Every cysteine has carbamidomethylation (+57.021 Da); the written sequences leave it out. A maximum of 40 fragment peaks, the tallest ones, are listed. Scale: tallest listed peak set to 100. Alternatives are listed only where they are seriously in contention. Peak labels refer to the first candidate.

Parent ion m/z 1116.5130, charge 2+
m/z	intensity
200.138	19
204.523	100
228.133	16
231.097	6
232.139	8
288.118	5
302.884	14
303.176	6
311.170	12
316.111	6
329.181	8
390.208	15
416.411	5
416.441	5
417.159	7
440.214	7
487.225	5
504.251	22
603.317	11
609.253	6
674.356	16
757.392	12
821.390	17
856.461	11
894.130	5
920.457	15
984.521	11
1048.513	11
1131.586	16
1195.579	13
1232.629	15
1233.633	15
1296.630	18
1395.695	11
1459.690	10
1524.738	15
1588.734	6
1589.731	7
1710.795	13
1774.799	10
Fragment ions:
- 200.138: a2
- 228.133: b2
- 231.097: internal-TE
- 232.139: y2
- 288.118: internal-TEG
- 303.176: y3
- 311.170: b3-H2O
- 316.111: internal-EGE
- 329.181: b3
- 390.208: y4
- 417.159: internal-TEGE
- 440.214: b4-H2O
- 487.225: y5-NH3
- 504.251: y5
- 603.317: y6
- 674.356: y7
- 757.392: y8-CH4SO
- 821.390: y8
- 856.461: y9-CH4SO
- 920.457: y9
- 984.521: y10-CH4SO
- 1048.513: y10
- 1131.586: y11-CH4SO
- 1195.579: y11
- 1232.629: y12-CH4SO
- 1233.633: y12-CH4SO isotope
- 1296.630: y12
- 1395.695: y13-CH4SO
- 1459.690: y13
- 1524.738: y14-CH4SO
- 1588.734: y14
- 1589.731: y14 isotope
- 1710.795: y16-CH4SO
- 1774.799: y16
Peptide call: NLTEGEEYTFQVM[Oxidation]AVNSAGR (99%)
Cleavages seen: 16 of 19; Species: Mus musculus; Measured neutral mass: 2231.011 Da; Order taken from the database: N1-L2, G5-E6, G19-R20

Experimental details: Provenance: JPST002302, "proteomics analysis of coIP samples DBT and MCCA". Sample: Mus musculus. Proteins were cut into peptides with trypsin. MS/MS on Q Exactive, fragmentation by HCD.